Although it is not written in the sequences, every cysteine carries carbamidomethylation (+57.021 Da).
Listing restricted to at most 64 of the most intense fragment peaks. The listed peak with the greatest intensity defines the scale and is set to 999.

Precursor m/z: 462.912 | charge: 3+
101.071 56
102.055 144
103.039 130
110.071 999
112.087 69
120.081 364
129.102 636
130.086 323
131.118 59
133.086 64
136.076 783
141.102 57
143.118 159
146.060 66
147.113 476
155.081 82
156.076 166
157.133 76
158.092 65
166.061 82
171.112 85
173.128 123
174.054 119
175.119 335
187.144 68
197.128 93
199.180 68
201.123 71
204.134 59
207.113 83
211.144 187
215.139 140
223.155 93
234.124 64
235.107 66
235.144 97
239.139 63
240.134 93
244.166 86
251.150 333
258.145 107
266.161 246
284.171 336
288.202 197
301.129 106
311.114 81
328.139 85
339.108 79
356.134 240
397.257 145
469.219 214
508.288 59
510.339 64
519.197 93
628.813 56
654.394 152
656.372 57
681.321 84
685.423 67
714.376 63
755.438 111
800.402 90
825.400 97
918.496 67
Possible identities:
- IW(diox)HYTGSILHK, highly likely, 85%
Source protein: Eukaryotic translation initiation factor 2A (EIF2A, Q9BY44); Protein's organism: Homo sapiens; Observed mass: 1385.714 Da
Assignments:
ion	m/z
imm H	110.071
imm Y	136.076
y1-H2O	129.102
y1	147.113
y2	284.171
y1-NH3	130.086
y2-H2O	266.161
b3	469.219
y6	654.394
y3	397.257
y7	755.438
internal-GSI	258.145
internal-GSI-H2O	240.134
internal-W(diox)HY	519.197
y8	918.496
y4	510.339

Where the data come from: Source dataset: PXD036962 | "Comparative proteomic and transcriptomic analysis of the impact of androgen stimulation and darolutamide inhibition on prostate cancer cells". This one is from Homo sapiens. Sample details: strain: VCaP; material: prostate cancer cell line. Cleaved with trypsin. Instrument: Q Exactive Plus, HCD.